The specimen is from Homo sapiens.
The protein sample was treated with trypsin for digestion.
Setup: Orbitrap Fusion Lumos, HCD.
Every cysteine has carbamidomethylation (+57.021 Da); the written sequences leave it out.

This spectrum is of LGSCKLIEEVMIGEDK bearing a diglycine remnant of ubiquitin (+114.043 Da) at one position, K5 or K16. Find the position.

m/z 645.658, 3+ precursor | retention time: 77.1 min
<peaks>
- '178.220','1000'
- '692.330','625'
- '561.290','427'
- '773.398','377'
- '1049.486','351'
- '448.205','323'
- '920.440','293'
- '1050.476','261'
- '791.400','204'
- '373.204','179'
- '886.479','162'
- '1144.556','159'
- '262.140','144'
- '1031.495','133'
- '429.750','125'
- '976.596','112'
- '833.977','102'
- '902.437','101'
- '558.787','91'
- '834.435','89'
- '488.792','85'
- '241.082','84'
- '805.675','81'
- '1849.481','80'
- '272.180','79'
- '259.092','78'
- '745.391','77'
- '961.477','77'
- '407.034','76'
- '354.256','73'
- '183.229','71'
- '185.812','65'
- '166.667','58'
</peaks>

Take y5 at 561.290, y6 at 692.330 and b6 at 773.398: this evidence fits K5 and not K16. Site: K5. Peptide: LGSCK[GG]LIEEVMIGEDK.

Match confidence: very strong
Interpreted peaks: 692.330 [y6], 561.290 [y5], 773.398 [b6], 1049.486 [y9], 448.205 [y4], 920.440 [y8], 791.400 [y7], 886.479 [b7], 1144.556 [b9], 262.140 [y2], 902.437 [y8-H2O], 241.082 [int(EE-H2O)], 259.092 [int(EE)]